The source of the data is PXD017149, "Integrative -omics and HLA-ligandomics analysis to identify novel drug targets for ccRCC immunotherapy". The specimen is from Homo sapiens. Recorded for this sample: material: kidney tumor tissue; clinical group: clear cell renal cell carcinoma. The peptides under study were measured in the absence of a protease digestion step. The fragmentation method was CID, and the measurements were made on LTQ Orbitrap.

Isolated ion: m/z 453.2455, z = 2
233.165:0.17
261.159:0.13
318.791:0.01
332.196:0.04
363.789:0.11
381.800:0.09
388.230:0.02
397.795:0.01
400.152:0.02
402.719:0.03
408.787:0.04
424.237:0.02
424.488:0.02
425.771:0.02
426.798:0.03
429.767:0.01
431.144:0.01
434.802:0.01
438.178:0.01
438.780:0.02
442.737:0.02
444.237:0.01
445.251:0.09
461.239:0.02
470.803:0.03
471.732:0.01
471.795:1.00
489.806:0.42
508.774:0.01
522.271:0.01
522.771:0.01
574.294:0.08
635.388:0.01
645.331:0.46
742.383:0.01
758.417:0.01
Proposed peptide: FLAEGGGVR - 0.99
PTMs: none; Chemical formula: C40H64N12O12; Calculated monoisotopic mass: 904.4767 Da; Share of listed intensity explained: 34%; Cleavages seen: 5 of 8; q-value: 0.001; Organism: Homo sapiens
What each peak is: 233.165 a2, 261.159 b2, 332.196 b3, 388.230 y4, 444.237 prec-H2O(2+), 445.251 y5, 461.239 b4, 574.294 y6, 645.331 y7, 758.417 y8